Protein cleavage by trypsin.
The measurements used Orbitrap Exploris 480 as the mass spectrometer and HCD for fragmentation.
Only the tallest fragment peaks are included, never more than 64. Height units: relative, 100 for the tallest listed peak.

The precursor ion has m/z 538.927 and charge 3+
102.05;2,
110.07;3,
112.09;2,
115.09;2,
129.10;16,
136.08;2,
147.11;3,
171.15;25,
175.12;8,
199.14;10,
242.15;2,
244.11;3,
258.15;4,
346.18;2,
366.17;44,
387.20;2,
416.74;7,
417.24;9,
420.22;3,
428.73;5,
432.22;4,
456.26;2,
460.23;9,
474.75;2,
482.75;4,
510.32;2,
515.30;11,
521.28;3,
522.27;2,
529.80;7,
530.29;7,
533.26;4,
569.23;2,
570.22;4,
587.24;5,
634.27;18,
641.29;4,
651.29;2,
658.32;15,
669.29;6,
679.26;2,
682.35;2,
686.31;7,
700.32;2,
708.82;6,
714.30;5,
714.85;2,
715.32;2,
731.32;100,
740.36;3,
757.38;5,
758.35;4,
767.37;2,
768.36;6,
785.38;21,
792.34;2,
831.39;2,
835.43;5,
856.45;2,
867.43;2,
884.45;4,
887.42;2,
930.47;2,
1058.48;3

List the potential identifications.
VVDDKGNGVPC[Propionamide]NNGR
Confidence: 90%

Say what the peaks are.
112.09 = imm(R-NH3); 171.15 = a2; 175.12 = y1; 199.14 = b2; 346.18 = y3; 366.17 = y6++; 460.23 = y4; 533.26 = prec-NH3+++; 634.27 = y5; 708.82 = y13++; 714.30 = y6-NH3; 731.32 = y6; 757.38 = a8; 758.35 = y14++; 767.37 = b8-H2O; 768.36 = b8-NH3; 785.38 = b8; 856.45 = a9; 867.43 = b9-NH3; 884.45 = b9; 887.42 = y8; 1058.48 = y10